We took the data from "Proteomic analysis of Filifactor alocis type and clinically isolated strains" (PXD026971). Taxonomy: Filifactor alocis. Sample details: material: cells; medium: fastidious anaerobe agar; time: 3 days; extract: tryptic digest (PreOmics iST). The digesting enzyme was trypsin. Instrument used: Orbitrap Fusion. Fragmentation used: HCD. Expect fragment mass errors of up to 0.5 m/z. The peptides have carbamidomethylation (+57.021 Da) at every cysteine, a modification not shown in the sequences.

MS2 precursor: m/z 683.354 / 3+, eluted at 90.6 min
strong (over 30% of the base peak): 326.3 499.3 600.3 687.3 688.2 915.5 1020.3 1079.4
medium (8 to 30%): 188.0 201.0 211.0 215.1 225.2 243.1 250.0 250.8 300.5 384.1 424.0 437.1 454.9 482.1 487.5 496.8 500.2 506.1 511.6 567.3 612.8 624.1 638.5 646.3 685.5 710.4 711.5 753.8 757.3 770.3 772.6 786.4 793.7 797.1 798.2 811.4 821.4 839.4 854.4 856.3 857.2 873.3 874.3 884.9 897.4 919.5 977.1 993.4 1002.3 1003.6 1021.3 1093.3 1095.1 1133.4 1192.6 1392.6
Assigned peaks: {"y5": 499.3, "y6": 600.3, "y7": 687.3, "y8": 786.4, "y9": 915.5, "b3": 326.3, "b6": 710.4, "b7": 873.3, "b8": 1020.3, "b9++": 567.3, "y2-NH3": 215.1, "y5 isotope": 500.2, "y7 isotope": 688.2, "b7 isotope": 874.3, "b8 isotope": 1021.3}
First choice: DPIQQQYFLEVSTPGLGR (very strong, 99%)
Mods: none
Molecular formula: C92H142N24O29
Monoisotopic mass: 2047.0375 Da
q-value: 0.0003
Taxon: Filifactor alocis
Precursor neutral mass: 2047.040 Da
Residues the ladder does not order: D1-I3, P14-R18